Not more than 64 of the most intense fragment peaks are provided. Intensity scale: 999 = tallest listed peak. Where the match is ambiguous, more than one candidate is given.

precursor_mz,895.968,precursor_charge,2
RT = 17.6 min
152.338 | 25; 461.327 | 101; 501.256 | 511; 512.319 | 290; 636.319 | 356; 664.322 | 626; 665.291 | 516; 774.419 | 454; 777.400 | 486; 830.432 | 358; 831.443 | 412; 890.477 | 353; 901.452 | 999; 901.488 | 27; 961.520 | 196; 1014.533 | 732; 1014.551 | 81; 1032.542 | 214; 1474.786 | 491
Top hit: (+57.02)-VC(+57.02)ALYILAGTVDDVPK
Estimated probability: 40%
Peak identities:
152.338 | 25 (none); 461.327 | 101 (none); 501.256 | 511 (b4); 512.319 | 290 (none); 636.319 | 356 (a5); 664.322 | 626 (b5); 665.291 | 516 (none); 774.419 | 454 (none); 777.400 | 486 (b6); 830.432 | 358 (y8); 831.443 | 412 (none); 890.477 | 353 (b7); 901.452 | 999 (y9); 901.488 | 27 (none); 961.520 | 196 (b8); 1014.533 | 732 (none); 1014.551 | 81 (y10); 1032.542 | 214 (none); 1474.786 | 491 (y14)

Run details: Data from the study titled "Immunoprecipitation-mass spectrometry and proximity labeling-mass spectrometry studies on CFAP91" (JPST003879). The sample comes from Mus musculus. Sample details: method: nanoLC-MS/MS, timsTOF Pro. The enzyme used for digestion was trypsin.